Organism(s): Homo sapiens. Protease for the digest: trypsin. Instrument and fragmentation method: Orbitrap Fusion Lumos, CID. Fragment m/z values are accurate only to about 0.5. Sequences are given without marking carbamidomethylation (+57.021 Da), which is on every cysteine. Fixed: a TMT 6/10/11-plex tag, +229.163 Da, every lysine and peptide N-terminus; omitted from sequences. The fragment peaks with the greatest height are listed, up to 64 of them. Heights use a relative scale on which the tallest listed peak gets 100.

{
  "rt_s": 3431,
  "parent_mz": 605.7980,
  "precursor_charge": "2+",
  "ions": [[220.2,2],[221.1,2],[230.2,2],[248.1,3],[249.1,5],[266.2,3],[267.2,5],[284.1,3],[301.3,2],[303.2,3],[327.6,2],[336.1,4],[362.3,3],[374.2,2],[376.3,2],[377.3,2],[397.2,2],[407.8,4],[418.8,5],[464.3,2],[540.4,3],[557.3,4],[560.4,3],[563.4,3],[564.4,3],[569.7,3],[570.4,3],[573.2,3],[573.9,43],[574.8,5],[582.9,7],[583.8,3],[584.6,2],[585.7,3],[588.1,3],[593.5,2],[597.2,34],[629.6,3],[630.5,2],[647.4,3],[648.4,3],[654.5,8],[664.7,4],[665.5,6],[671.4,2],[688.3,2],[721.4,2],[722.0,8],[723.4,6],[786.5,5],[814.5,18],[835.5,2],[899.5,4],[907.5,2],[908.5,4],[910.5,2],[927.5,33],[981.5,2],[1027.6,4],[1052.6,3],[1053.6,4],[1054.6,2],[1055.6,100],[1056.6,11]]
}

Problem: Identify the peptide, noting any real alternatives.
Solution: FYNCLQH (confidence 0.99)

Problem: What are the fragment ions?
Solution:
266.2	y2-H2O
267.2	y2-NH3
284.1	y2
377.3	b1
397.2	y3
540.4	b2
557.3	y4
597.2	prec-H2O 2+
654.5	b3
814.5	b4
899.5	a5
910.5	b5-NH3
927.5	b5
1027.6	a6
1055.6	b6
1056.6	b6 isotope

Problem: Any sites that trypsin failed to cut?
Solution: None present.

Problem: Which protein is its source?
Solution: tRNA wybutosine-synthesizing protein 3 homolog (TYW3, Q6IPR3), residues 188 to 194.

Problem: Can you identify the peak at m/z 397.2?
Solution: The ion y3 accounts for m/z 397.2: the last 3 residues (LQH), charge 1+.